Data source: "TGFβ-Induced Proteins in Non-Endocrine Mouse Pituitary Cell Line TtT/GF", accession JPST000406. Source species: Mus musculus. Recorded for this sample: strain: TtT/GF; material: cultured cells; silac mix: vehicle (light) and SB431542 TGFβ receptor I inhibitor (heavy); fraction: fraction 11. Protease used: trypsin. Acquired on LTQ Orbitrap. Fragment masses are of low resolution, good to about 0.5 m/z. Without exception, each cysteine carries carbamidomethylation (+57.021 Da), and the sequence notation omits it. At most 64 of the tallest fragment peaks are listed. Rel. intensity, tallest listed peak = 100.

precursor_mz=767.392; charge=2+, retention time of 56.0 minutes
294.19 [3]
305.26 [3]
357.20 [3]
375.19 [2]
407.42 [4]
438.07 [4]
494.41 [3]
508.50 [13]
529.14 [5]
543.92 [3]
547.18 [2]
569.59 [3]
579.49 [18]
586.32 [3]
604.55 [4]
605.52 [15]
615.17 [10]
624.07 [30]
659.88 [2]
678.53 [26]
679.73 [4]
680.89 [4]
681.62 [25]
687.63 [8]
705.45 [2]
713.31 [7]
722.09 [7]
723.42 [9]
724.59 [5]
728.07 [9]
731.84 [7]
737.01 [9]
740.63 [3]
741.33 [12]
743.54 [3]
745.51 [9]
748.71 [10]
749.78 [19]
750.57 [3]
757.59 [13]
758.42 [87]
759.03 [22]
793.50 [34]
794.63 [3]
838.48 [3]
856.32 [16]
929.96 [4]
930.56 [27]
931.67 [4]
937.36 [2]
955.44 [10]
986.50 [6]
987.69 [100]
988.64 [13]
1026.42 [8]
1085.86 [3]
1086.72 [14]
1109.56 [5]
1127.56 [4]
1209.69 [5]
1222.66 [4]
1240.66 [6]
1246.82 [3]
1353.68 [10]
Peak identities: 294.19 -> y2 +LR(+6), 407.42 -> y3 +L, 508.50 -> y4 +T, 579.49 -> y5 +A, 678.53 -> y6 +V, 793.50 -> y7 +D, 930.56 -> y8 +H, 987.69 -> y9 +G, 494.41 -> y9++, 1086.72 -> y10 +V, 543.92 -> y10++, 1246.82 -> y11 +C, 624.07 -> y11++, 681.62 -> y12++ +D, 547.18 -> b5, 741.33 -> b7 +GH, 856.32 -> b8 +D, 955.44 -> b9 +V, 1026.42 -> b10 +A, 1127.56 -> b11 +T, 1240.66 -> b12 +L, 1353.68 -> b13 +L, 586.32 -> b6-H2O, 838.48 -> b8-H2O, 937.36 -> b9-H2O, 1109.56 -> b11-H2O, 1222.66 -> b12-H2O, 713.31 -> a7, 758.42 -> precursor-H2O++, 794.63 -> y7 isotope, 931.67 -> y8 isotope, 988.64 -> y9 isotope
Candidates, best first: {"ATDCVGHDVATLLR(+6)": 0.99}
Mods: a heavy SILAC label on R14
Theoretical neutral mass: 1532.7713 Da
Explained intensity: 70%
Bonds covered: 12 of 13
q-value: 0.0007
Source protein: Hexokinase-1 (Hk1, P17710)
Protein positions: 681-694
Neutral mass: 1532.769 Da